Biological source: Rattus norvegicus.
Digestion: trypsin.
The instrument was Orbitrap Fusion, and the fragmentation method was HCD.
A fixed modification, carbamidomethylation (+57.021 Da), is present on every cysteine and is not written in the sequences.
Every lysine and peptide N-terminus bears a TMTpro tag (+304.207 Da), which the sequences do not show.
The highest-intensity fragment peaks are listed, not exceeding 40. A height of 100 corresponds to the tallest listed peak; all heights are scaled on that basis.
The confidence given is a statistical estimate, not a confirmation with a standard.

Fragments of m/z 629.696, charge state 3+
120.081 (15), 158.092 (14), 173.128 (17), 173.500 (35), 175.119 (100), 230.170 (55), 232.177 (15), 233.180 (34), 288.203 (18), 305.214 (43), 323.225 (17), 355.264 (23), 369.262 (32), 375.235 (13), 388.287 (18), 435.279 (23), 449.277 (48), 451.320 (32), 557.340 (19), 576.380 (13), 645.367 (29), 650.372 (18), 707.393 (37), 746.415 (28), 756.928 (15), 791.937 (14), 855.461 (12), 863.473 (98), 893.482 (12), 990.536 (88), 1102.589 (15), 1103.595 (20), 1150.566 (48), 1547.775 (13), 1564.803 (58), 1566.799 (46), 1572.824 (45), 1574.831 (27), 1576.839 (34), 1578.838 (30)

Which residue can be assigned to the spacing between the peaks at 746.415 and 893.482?
The separation is 147.067, consistent with phenylalanine (F) at residue mass 147.068.

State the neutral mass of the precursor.
1886.066 Da, i.e. (m/z − 1.00728) × 3.

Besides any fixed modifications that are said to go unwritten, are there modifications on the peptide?
No, none to report.

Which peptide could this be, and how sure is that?
KCPFTGNVSIR
Probability correct: 99%

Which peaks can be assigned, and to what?
175.119 = y1, 990.536 = y9, 449.277 = b2++, 1150.566 = y10, 305.214 = whole tag, 707.393 = b7++, 369.262 = b1++, 645.367 = y6, 746.415 = y7, 288.203 = y2, 650.372 = b6++, 120.081 = immonium F, 756.928 = b8++, 791.937 = b9-NH3++, 158.092 = y1-NH3, 375.235 = y3, 893.482 = y8

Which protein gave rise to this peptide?
Small ribosomal subunit protein uS17 (Rps11, P62282), residues 59 to 69; number of other genes with the same peptide: 2.

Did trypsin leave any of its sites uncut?
Total missed: 1 (after K1).